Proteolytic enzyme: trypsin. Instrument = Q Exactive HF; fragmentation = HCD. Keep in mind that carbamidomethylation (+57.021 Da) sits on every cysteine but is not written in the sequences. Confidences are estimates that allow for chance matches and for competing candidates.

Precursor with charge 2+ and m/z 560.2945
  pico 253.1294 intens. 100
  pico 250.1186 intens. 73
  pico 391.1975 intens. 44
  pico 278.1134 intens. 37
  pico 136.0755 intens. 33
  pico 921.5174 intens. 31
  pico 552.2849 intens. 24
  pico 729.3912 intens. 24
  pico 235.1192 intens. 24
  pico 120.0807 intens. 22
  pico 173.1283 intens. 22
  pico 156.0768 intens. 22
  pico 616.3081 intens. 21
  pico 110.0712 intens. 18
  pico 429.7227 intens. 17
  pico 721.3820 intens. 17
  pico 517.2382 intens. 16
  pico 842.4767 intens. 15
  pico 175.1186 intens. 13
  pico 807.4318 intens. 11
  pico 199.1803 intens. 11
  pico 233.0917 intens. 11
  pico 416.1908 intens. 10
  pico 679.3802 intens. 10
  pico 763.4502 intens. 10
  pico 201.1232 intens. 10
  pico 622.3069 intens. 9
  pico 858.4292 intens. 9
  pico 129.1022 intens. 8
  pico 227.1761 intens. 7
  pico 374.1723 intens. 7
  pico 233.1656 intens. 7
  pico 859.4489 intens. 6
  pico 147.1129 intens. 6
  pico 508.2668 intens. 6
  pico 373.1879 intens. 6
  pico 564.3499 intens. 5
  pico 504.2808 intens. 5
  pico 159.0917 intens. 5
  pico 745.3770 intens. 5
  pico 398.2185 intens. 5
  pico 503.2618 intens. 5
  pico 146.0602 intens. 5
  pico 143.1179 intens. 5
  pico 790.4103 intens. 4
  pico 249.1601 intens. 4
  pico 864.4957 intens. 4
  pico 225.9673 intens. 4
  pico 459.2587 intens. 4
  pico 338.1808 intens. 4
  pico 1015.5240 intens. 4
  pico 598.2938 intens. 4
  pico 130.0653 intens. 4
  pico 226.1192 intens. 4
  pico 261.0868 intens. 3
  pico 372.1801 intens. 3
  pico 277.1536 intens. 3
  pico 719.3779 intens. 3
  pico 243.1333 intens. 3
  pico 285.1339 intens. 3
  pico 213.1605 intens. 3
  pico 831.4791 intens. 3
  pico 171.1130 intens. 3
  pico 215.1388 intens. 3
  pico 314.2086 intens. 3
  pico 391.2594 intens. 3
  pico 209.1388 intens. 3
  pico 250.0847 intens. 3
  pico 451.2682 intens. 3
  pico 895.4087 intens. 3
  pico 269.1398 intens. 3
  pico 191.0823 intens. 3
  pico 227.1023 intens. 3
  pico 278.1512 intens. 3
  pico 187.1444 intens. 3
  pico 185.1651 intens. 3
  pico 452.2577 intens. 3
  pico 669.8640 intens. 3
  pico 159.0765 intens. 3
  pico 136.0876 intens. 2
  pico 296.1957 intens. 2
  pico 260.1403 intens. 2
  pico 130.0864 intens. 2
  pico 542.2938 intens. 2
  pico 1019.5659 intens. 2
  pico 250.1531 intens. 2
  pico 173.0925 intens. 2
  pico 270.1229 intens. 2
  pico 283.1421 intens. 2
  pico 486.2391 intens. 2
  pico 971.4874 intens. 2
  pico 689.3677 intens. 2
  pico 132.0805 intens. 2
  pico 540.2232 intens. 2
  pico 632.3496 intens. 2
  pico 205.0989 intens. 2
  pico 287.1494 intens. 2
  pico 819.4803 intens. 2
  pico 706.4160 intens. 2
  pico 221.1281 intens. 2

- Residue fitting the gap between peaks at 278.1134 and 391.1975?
  Subtraction gives 113.0841, which matches the residue mass of leucine or isoleucine (L/I) (113.0841).

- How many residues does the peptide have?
  Peptide length = 9 residues.

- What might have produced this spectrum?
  {"NYLLVTYPH": "99%"}

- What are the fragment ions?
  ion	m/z
immonium H	110.0712
immonium Y	136.0755
y1	156.0768
internal VT-CO	173.1283
internal LV-CO	185.1651
internal LL-CO	199.1803
internal VT	201.1232
internal LV	213.1605
internal LL	227.1761
y2-H2O	235.1192
internal YL-CO	249.1601
a2	250.1186
y2	253.1294
b2-NH3	261.0868
internal YL	277.1536
b2	278.1134
internal LVT-H2O	296.1957
internal LVT	314.2086
b3-H2O	373.1879
b3-NH3	374.1723
b3	391.1975
y3	416.1908
b4	504.2808
y4	517.2382
y5-H2O	598.2938
y5	616.3081
y6	729.3912
y7	842.4767

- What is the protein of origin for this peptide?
  PX domain-containing protein (F2P81_020971, A0A6A4S6P2), residues 175 to 183 (not unique: other genes encoding it, 2).

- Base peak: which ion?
  m/z 253.1294 is y2: the last 2 residues (PH), charge 1+.

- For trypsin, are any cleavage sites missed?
  No missed cleavages.

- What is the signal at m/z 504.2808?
  The ion observed at m/z 504.2808 is b4. It represents the first 4 residues (NYLL), charge 1+.